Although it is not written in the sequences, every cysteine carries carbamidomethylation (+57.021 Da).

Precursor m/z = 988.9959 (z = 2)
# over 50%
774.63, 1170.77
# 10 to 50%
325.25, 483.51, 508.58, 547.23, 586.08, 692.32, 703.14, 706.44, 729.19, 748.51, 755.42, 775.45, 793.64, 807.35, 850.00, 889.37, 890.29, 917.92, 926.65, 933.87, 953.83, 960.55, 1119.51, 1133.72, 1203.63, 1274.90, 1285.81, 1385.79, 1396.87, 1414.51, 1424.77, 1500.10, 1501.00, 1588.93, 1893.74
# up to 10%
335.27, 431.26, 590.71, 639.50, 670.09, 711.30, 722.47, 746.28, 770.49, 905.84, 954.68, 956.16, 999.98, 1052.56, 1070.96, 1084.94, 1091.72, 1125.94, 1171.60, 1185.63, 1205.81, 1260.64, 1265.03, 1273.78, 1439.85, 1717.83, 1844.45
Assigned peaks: 1170.77 [y11], 774.63 [y7], 807.35 [b7], 703.14 [y6], 1285.81 [y12], 889.37 [y8], 960.55 [y9], 1203.63 [b11], 1501.00 [y14], 890.29 [y8 13C], 586.08 [y11^2+], 1274.90 [b12], 692.32 [b6], 775.45 [y7 13C], 1717.83 [b16], 1185.63 [b11-H2O], 1171.60 [y11 13C]
Putative IDs:
#1 IFSESQDPLADALQDSIK [high]
Formula: C86H137N21O32; Calculated mass: 1975.9739 Da; Mass error: +1.7 ppm; Backbone bonds with an ion: 8 of 17; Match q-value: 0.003; Specificity: one end was not made by the enzyme; Order taken from the database: I1-E4, S5-Q6, P8-L9, L13-S16, I17-K18

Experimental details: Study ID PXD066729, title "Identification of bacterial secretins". Cell envelopes isolated by mechanical breakage and differential centrifugation, Triton X-100 autolysis, ultracentrifugation, CsCl and sucrose gradients; nozzle-enriched fractions or SDS-PAGE bands trypsin-digested; label-free LC-MS/MS on Orbitrap Elite. Conditions of this sample: organism: Microcoleus autumnalis (Phormidium autumnale); material: cell envelope. Digestion protease: trypsin. Mass spectrometer: LTQ Orbitrap Elite. Fragmentation method: CID. Fragment tolerance: 0.5 m/z.